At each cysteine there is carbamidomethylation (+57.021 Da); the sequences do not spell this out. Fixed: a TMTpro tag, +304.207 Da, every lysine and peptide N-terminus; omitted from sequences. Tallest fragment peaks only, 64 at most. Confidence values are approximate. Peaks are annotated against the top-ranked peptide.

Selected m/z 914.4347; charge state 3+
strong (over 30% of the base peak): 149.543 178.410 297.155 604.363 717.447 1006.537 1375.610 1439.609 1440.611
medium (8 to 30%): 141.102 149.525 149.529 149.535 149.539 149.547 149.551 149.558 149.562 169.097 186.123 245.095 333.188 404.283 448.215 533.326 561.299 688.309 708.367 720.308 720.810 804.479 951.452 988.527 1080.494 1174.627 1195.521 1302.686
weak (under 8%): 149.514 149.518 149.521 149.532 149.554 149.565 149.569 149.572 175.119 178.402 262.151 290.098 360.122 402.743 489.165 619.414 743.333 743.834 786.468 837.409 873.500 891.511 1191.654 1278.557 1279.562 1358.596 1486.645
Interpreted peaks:
y1	175.119
y2	262.151
y3	333.188
y4	448.215
y5	561.299
y6	708.367
y7	837.409
y8	951.452
y9	1080.494
y10	1195.521
y12	1439.609
y12++	720.308
b1	404.283
b2	533.326
b3	604.363
b4	717.447
b5	804.479
b6	891.511
b7	1006.537
b9	1174.627
b10	1302.686
y11-CH4SO	1278.557
y12-CH4SO	1375.610
y12-CH4SO++	688.309
b5-H2O	786.468
b6-H2O	873.500
b7-H2O	988.527
int. PA-CO	141.102
int. PA	169.097
int. PM(+15.99)	245.095
int. SSD	290.098
int. PAQ	297.155
int. PM(+15.99)D	360.122
int. PM(+15.99)DE	489.165
y12++ isotope	720.810
y11-CH4SO isotope	1279.562
y12 isotope	1440.611
Hits:
- VEALSSDPAQPM(+15.99)DENEFIDASR | very strong
Modifications: oxidation on M12; Chemical formula: C109[13C]7H182N28[15N]2O44S; Precursor mass error: +0.0 ppm; Matched intensity: 71%; Organism: Homo sapiens; Neutral mass: 2740.282 Da; Order taken from the database: P8-A9, P11-M12

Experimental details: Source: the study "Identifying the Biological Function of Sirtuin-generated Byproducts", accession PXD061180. organism=Homo sapiens. Sample conditions: strain: HCT116; material: cell lysate; extract: soluble fraction after 48-58 °C heat gradient; multiplexed treatments: water control, O-acetyl-ADP-ribose, ADP-ribose, nicotinamide, NAD, AMP (1 mM each). The digest was prepared with trypsin. Mass spectrometer Orbitrap Fusion Lumos, fragmentation HCD.